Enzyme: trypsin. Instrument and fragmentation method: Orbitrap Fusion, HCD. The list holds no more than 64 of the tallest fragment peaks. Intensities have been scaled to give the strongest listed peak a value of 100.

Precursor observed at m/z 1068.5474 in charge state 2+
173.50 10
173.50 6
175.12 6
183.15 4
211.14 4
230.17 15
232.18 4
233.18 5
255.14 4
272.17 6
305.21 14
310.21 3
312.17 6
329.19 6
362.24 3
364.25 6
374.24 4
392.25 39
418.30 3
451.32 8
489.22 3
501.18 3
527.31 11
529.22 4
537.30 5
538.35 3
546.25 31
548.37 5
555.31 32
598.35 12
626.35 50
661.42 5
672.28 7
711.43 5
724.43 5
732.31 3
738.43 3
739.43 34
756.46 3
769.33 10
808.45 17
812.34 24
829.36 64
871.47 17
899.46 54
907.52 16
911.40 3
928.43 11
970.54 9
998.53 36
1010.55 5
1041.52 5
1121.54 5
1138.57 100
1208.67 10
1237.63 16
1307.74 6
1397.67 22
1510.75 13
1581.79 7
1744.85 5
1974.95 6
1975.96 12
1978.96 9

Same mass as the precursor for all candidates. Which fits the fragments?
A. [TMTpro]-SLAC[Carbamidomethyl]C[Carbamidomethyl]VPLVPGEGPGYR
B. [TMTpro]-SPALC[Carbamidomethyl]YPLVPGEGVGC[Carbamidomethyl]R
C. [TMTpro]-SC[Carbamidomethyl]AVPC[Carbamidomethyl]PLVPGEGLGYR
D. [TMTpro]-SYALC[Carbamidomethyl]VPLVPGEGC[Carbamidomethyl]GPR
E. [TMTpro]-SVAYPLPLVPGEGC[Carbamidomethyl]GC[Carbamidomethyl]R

Option: D; peptide: [TMTpro]-SYALC[Carbamidomethyl]VPLVPGEGC[Carbamidomethyl]GPR. For the b and y ions, the match counts are 3 for A, 3 for B, 3 for C, 23 for D and 3 for E.

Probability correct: 99%
Peak identities: 175.12 [y1], 183.15 [int. PL-CO], 211.14 [int. PL], 255.14 [y2-NH3], 272.17 [y2], 305.21 [tag ion], 310.21 [int. VPL], 312.17 [y3-NH3], 329.19 [y3], 364.25 [a1], 392.25 [b1], 489.22 [y4], 501.18 [int. PGEGC[Carbamidomethyl]], 527.31 [a2], 529.22 [y5-NH3], 537.30 [b2-H2O], 546.25 [y5], 555.31 [b2], 598.35 [a3], 626.35 [b3], 711.43 [a4], 732.31 [y7], 739.43 [b4], 812.34 [y8-NH3], 829.36 [y8], 871.47 [a5], 899.46 [b5], 911.40 [y9-NH3], 928.43 [y9], 970.54 [a6], 998.53 [b6], 1041.52 [y10], 1121.54 [y11-NH3], 1138.57 [y11], 1208.67 [b8], 1237.63 [y12], 1307.74 [b9], 1397.67 [y13], 1510.75 [y14], 1581.79 [y15], 1744.85 [y16]